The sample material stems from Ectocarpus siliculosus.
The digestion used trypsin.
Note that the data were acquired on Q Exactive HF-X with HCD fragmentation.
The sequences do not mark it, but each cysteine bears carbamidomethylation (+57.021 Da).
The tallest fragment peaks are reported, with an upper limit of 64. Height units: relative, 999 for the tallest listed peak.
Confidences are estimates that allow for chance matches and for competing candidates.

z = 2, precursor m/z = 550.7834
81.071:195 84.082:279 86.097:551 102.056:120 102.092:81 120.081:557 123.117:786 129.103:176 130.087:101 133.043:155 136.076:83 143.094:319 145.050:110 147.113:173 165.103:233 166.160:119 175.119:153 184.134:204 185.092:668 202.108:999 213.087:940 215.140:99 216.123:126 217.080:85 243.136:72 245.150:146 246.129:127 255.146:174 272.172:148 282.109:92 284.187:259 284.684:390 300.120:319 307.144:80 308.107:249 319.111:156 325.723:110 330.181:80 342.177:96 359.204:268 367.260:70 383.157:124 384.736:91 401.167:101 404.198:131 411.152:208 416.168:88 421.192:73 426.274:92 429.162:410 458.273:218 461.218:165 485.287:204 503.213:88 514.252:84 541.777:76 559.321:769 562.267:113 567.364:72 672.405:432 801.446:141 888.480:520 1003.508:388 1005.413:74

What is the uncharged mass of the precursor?
1099.552 Da, from (m/z − 1.00728) × 2.

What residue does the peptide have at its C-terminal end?
R = arginine.

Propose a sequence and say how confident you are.
PDSEITVSPR, very high

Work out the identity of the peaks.
175.12 = y1 | 272.17 = y2 | 359.20 = y3 | 458.27 = y4 | 559.32 = y5 | 672.41 = y6 | 801.45 = y7 | 888.48 = y8 | 1003.51 = y9 | 213.09 = b2 | 300.12 = b3 | 429.16 = b4 | 255.15 = y2-NH3 | 342.18 = y3-NH3 | 282.11 = b3-H2O | 411.15 = b4-H2O | 185.09 = a2 | 401.17 = a4 | 541.78 = parent-H2O++ | 215.14 = int IT | 217.08 = int SE | 243.14 = int EI | 86.10 = Imm-L/I | 102.06 = Imm-E

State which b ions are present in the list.
b2, b3 and b4.

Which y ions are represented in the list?
y1, y2, y3, y4, y5, y6, y7, y8 and y9.

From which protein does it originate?
Photosystem I reaction center subunit III (psaF, D1J7A8), residues 208 to 217.